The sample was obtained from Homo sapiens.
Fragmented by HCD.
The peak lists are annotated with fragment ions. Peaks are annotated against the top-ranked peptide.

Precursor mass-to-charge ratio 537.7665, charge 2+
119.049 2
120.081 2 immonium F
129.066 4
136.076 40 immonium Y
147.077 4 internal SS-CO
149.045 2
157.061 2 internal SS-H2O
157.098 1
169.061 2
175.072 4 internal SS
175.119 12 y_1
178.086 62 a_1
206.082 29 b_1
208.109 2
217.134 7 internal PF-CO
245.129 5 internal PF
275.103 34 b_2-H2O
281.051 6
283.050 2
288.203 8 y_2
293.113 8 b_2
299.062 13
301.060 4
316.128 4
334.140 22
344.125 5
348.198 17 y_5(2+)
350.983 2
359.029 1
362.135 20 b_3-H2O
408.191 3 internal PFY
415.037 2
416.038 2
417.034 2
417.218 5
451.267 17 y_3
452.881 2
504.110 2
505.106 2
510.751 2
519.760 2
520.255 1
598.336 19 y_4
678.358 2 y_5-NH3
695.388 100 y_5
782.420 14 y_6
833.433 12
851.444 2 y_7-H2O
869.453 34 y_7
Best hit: (+42.01)-YSSPFYIR
Conf.: 0.99
Molecular formula: C52H71N11O14
Calculated mass: 1073.5182 Da
Explained intensity: 81%
Cleavages seen: 7 of 7
Species: Homo sapiens
Order taken from the database: none